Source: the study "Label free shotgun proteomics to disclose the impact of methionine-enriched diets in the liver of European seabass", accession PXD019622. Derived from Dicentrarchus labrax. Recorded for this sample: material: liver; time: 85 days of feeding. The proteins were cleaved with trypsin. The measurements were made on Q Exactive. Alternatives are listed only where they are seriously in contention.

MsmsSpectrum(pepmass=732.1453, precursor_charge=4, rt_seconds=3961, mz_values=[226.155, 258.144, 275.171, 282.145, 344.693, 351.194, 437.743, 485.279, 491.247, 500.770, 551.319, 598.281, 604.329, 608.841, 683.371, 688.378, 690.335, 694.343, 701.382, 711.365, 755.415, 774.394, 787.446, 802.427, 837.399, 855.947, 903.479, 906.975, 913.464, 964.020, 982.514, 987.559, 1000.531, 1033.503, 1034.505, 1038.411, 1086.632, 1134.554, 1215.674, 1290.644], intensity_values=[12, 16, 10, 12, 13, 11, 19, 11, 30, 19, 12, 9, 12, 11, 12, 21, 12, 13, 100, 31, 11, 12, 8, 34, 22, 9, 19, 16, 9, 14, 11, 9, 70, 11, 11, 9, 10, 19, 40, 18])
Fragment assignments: {"b2": 226.155, "y2-NH3": 258.144, "y2": 275.171, "b6²⁺": 344.693, "y6²⁺": 351.194, "b8²⁺": 437.743, "b9-H2O²⁺": 485.279, "y4": 491.247, "y9²⁺": 500.770, "b5": 551.319, "PKEEN internal": 598.281, "y5": 604.329, "y6-H2O": 683.371, "b6": 688.378, "y6": 701.382, "PKEENL internal": 711.365, "b7": 787.446, "y7": 802.427, "y15²⁺": 855.947, "y8": 903.479, "b16²⁺": 906.975, "y9-H2O": 982.514, "b9": 987.559, "y9": 1000.531, "b10": 1086.632, "b11": 1215.674}
Peptide matches:
1. KPLPDHVSIVEPKEENLPTTPISEQK, 99%
Chemical formula: C130H213N33O43
Calculated monoisotopic mass: 2924.5495 Da
Error: +0.9 ppm
Intensity explained: 75%
Cleavages seen: 16 of 25
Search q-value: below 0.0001
Source protein: DNA-(apurinic or apyrimidinic site) lyase (rps3, A0A8C4E1Y0)
Location: 203-228
Taxon: Dicentrarchus labrax
Precursor neutral mass: 2924.552 Da